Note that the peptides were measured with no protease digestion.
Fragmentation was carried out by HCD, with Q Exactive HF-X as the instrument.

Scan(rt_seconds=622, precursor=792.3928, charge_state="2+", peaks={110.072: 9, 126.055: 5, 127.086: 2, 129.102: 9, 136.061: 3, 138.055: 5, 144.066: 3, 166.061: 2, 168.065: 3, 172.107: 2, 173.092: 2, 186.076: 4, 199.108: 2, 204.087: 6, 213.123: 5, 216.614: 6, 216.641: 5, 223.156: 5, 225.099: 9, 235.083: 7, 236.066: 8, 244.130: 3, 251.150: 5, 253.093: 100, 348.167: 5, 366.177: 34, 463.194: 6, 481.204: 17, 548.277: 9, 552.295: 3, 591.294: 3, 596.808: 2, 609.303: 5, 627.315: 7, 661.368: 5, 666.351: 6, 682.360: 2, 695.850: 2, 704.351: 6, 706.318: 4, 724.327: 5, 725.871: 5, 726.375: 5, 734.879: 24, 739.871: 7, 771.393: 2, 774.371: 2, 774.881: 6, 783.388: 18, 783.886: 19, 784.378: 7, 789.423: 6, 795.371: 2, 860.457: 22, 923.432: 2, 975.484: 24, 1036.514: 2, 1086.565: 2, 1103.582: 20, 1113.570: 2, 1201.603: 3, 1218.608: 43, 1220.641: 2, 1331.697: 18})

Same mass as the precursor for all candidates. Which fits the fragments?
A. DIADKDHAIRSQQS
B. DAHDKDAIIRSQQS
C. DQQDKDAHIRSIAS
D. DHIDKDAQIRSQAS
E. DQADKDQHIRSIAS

D.

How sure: very strong, 99%
Explained peaks: 253.093 -> b2 | 1218.608 -> y11 | 366.177 -> b3 | 734.879 -> y13 2+ | 975.484 -> y9 | 860.457 -> y8 | 1103.582 -> y10 | 783.886 -> parent-NH3 2+ | 783.388 -> parent-H2O 2+ | 1331.697 -> y12 | 481.204 -> b4 | 548.277 -> y5 | 110.072 -> H immonium | 225.099 -> a2 | 739.871 -> b13 2+ | 235.083 -> b2-H2O | 704.351 -> b12 2+ | 789.423 -> y7 | 666.351 -> y12 2+ | 463.194 -> b4-H2O | 348.167 -> b3-H2O | 251.150 -> int(HI) | 724.327 -> b6 | 726.375 -> y13-NH3 2+ | 609.303 -> b5 | 223.156 -> int(HI-CO) | 725.871 -> y13-H2O 2+ | 661.368 -> y6 | 706.318 -> b6-H2O | 244.130 -> int(DK) | 591.294 -> b5-H2O | 552.295 -> y10 2+ | 596.808 -> b10 2+ | 1086.565 -> y10-NH3 | 1036.514 -> b9 | 795.371 -> b7 | 923.432 -> b8